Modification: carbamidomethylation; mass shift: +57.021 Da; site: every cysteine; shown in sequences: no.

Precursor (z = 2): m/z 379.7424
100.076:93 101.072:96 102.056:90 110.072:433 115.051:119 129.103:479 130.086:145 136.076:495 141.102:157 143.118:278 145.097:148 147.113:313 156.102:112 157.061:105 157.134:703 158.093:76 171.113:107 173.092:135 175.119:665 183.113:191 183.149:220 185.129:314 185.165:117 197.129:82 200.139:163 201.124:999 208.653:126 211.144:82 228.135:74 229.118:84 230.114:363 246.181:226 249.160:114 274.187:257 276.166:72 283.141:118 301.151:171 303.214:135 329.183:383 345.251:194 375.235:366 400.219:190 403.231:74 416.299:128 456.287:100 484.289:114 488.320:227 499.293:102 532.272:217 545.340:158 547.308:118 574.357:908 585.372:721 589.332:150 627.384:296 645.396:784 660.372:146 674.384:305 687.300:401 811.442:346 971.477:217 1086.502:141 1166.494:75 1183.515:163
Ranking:
#1 LATQVVK	highly likely
Formula: C34H63N9O10; Monoisotopic mass: 757.4698 Da; Precursor error: +0.6 ppm; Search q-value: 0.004; Protein match: T-complex protein 1 subunit epsilon (Tb11.01.5860, Q382B2); Residues: 515-521; Observed mass: 757.470 Da
Identified fragments:
147.11  y1
246.18  y2
345.25  y3
574.36  y5
645.40  y6
185.13  b2
129.10  y1-H2O
130.09  y1-NH3
456.29  y4-NH3
627.38  y6-H2O
157.13  a2
283.14  internal ATQ-H2O
301.15  internal ATQ
329.18  internal TQV
400.22  internal ATQV
101.07  Q immonium

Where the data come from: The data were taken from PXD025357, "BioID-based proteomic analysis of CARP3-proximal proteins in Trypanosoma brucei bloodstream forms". Sample species: Trypanosoma brucei. Sample conditions: material: cells; time: bloodstream form. The digest was prepared with trypsin. Measurements were performed with Q Exactive as the instrument. Multiply charged fragments may be listed at their singly charged m/z, since the data were charge-deconvoluted.